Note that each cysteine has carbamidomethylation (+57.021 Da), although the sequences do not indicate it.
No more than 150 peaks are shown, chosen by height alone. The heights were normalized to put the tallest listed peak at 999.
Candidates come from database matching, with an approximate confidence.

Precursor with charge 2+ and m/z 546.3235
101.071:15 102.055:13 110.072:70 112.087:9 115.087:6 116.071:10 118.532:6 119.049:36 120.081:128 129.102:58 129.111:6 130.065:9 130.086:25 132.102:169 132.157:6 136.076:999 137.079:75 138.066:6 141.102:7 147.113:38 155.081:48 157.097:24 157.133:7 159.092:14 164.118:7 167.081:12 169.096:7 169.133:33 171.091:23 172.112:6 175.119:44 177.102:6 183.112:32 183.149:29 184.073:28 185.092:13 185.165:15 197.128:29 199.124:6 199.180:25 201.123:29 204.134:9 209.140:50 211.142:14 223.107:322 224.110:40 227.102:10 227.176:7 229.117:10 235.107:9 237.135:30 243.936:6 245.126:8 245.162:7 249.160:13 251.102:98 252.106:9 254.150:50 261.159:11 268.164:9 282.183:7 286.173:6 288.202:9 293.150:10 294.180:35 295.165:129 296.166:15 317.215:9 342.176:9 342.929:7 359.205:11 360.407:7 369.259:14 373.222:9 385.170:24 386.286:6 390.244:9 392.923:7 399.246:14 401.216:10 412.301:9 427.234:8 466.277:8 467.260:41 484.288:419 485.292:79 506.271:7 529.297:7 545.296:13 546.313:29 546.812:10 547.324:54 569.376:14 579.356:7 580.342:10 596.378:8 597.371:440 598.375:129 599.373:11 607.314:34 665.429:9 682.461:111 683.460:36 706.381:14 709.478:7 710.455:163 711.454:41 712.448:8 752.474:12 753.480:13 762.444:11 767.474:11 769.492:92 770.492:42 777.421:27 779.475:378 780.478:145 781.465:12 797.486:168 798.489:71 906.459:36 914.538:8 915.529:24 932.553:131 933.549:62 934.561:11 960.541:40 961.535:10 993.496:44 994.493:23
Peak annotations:
132.102,y1
295.165,y2
369.259,b3
484.288,b4
597.371,b5
710.455,b6
797.486,b7
399.246,b7^2
960.541,b8
466.277,b4-H2O
467.260,b4-NH3
579.356,b5-H2O
580.342,b5-NH3
779.475,b7-H2O
390.244,b7-H2O^2
129.111,a1
569.376,a5
682.461,a6
769.492,a7
932.553,a8
183.112,int(IS-H2O)
199.180,int(LI-CO)
201.123,int(IS)
223.107,int(SY-CO)
227.176,int(LI)
229.117,int(LD)
251.102,int(SY)
112.087,immonium R-NH3
136.076,immonium Y
137.079,immonium Y iso1
224.110,int(SY-CO) iso1
252.106,int(SY) iso1
296.166,y2 iso1
485.292,b4 iso1
598.375,b5 iso1
599.373,b5 iso2
683.460,a6 iso1
711.454,b6 iso1
770.492,a7 iso1
780.478,b7-H2O iso1
798.489,b7 iso1
933.549,a8 iso1
Best hit: RVLDLISYI
ID confidence: confident
Could also be: nothing close
Precursor error: -5.7 ppm
Termini: one end was not made by the enzyme

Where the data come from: In terms of species, the sample is from Neurospora crassa. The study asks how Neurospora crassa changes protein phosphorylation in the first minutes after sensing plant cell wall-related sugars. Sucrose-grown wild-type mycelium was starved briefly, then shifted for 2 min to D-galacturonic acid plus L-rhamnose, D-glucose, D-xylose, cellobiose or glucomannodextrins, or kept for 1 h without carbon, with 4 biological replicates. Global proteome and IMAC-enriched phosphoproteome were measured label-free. Sample conditions: strain: FGSC 2489; genotype: wild type; medium: Vogel's salts, pre-grown on 2% sucrose; treatment: glucomannodextrins; dose: 2 mM; time: 2 minute. Protease used: trypsin. The experiment used Q Exactive as its mass spectrometer.